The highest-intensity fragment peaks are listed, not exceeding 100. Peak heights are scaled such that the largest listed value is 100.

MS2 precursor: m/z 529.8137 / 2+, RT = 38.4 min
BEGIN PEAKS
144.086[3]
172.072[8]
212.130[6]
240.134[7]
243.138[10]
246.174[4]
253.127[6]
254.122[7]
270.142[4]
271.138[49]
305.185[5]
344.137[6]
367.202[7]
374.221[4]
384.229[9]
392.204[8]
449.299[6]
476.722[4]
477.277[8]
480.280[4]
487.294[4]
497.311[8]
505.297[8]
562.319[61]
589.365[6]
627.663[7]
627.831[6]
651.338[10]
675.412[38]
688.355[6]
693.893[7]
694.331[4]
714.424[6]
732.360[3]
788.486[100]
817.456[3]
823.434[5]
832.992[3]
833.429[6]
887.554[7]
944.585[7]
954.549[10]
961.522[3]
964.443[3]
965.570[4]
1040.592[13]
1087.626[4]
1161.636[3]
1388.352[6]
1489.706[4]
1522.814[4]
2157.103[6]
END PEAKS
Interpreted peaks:
305.185 y3
505.297 y5
562.319 y6
675.412 y7
788.486 y8
887.554 y9
944.585 y10
172.072 b2
271.138 b3
384.229 b4
497.311 b5
487.294 y5-18
253.127 b3-18
367.202 b4-17
480.280 b5-17
Interpretation: NGVLLGISSAK
Estimated confidence: 99%
Calculated monoisotopic mass: 1057.6132 Da; Intensity explained: 61%; Backbone bonds with an ion: 7 of 10; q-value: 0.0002; Observed mass: 1057.613 Da

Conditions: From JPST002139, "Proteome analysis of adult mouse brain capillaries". Sampled organism(s): Mus musculus. Brain capillary fractions isolated from single mouse brains and whole brain lysates; trypsin digestion with phase transfer surfactant; nanoLC on TripleTOF, information-dependent acquisition (IDA) and DIA/SWATH for quantification. Recorded for this sample: time: adult. Digestion of the proteins employed trypsin. Instrument = TripleTOF 5600.